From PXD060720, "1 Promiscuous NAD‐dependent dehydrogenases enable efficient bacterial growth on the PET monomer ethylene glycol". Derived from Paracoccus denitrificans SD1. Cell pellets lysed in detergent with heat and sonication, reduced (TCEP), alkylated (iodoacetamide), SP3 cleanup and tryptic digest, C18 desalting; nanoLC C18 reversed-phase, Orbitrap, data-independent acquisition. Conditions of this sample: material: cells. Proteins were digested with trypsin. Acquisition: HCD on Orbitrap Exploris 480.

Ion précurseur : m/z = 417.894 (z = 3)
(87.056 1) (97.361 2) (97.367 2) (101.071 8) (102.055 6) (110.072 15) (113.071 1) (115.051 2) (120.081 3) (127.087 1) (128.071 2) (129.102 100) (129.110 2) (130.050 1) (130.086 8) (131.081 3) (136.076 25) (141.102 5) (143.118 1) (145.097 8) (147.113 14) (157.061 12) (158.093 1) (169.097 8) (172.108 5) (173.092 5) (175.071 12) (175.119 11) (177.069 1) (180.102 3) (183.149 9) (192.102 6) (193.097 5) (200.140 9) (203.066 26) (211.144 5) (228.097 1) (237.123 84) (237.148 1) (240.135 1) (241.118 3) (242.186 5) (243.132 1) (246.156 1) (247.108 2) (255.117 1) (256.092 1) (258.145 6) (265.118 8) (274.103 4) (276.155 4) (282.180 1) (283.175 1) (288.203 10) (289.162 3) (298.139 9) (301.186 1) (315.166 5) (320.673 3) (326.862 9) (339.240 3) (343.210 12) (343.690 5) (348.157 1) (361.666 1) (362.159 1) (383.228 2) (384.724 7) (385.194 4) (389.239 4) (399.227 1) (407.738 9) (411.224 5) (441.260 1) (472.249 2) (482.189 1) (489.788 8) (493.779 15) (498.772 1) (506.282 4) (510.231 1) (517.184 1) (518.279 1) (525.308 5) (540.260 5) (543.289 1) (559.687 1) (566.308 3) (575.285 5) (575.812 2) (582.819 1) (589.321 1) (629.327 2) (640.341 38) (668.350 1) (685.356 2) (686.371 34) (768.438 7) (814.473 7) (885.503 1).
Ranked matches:
#1 TYTAKPAEIEK via the M+1 peak - tentative
#2 SDAPLKPAEPAR - doubtful
Neutral mass: 1250.660 Da (M+1 peak)
Labelled peaks for the leading candidate: 102.055 [immonium E] | 129.102 [y(1)-18] | 130.086 [y(1)-17] | 136.076 [immonium Y] | 147.113 [y(1)] | 237.123 [a(2)] | 247.108 [b(2)-18] | 258.145 [y(2)-18] | 265.118 [b(2)] | 276.155 [y(2)] | 283.175 [int. TAK-18] | 298.139 [int. PAE] | 301.186 [int. TAK] | 343.690 [y(6)^2] | 348.157 [b(3)-18] | 389.239 [y(3)] | 399.227 [y(7)-17^2] | 407.738 [y(7)^2] | 411.224 [int. PAEI] | 493.779 [y(9)^2] | 518.279 [y(4)] | 566.308 [y(10)-18^2] | 589.321 [y(5)] | 686.371 [y(6)] | 814.473 [y(7)] | 885.503 [y(8)]